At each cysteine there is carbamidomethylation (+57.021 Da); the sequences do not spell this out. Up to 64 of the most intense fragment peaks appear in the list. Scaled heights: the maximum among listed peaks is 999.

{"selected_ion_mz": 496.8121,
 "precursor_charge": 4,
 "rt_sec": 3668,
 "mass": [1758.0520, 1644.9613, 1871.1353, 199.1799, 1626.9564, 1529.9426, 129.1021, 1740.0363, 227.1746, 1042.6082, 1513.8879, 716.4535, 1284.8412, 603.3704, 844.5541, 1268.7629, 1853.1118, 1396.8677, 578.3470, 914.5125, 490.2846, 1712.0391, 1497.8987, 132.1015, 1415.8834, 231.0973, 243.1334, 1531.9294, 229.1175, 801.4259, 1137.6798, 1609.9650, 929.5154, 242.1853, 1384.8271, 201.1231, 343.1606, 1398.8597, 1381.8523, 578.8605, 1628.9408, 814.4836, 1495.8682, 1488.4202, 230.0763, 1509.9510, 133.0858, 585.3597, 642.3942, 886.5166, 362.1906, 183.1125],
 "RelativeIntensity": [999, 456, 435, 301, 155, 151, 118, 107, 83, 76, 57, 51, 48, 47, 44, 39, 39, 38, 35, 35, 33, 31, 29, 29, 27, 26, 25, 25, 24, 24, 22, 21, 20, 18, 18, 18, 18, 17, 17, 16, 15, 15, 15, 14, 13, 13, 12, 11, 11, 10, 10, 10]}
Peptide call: LLLDNMKKALKLLKTEL
Estimated probability: 99%
Next best: none
PTMs: none | Monoisotopic mass: 1983.2166 Da | Intensity explained: 83% | Cleavages seen: 12 of 16 | From protein: Anterior gradient protein 2 homolog (AGR2, O95994) | Neutral mass: 1983.219 Da
Identified fragments:
y1 132.1015
a2 199.1799
int(LD-CO) 201.1231
b2 227.1746
int(LD) 229.1175
int(DN) 230.0763
int(TE) 231.0973
int(LK) 242.1853
y2-H2O 243.1334
int(LDN) 343.1606
y3 362.1906
y4 490.2846
y5-H2O 585.3597
y5 603.3704
y6 716.4535
y14-NH3 2+ 814.4836
y7 844.5541
b11 1268.7629
y11 1284.8412
b12 1381.8523
y12-NH3 1398.8597
y12 1415.8834
y13 1529.9426
y14-H2O 1626.9564
y14 1644.9613
y15-H2O 1740.0363
y15 1758.0520
b16 1853.1118
y16 1871.1353

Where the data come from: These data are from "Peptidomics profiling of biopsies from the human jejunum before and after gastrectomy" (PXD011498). In terms of species, the sample is from Homo sapiens. Measurement was carried out with no protease digestion. Note that the instrument was Q Exactive.